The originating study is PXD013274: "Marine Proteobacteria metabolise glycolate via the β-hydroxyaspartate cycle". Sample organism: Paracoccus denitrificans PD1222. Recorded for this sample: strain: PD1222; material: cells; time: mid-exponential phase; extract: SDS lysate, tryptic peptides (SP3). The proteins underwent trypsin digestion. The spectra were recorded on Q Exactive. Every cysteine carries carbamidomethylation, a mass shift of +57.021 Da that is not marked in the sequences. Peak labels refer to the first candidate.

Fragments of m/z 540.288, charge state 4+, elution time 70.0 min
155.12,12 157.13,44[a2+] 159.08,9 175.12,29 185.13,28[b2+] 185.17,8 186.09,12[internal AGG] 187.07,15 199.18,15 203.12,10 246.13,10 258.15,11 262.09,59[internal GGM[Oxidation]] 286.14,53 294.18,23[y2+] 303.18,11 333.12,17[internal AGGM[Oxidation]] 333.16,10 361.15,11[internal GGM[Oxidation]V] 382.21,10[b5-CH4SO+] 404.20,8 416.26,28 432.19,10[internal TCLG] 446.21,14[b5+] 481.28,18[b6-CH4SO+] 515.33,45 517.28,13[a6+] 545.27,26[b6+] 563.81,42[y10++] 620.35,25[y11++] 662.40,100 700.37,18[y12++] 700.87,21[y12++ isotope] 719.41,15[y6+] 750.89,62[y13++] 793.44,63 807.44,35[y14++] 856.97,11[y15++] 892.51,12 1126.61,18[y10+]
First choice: LAGGM[Oxidation]VLTCLGGHRPTLNFK
Posterior probability: 0.90
PTMs: oxidation on M5; Elemental formula: C94H156N28O26S2; Theoretical neutral mass: 2157.1187 Da; Share of listed intensity explained: 54%; Protein: DUF4910 domain-containing protein (Pden_0089, A1AY62); Protein positions: 232-251; Taxon: Paracoccus denitrificans; Precursor neutral mass: 2157.123 Da
Likely co-fragmented peptide: ADVMFVIQR, charge 2, m/z 539.79; its peaks: y1+ 175.12, b2+ 187.07, b3+ 286.14, y2+ 303.18, y3+ 416.26, y4+ 515.33, y5+ 662.40, y6+ 793.44, y7+ 892.51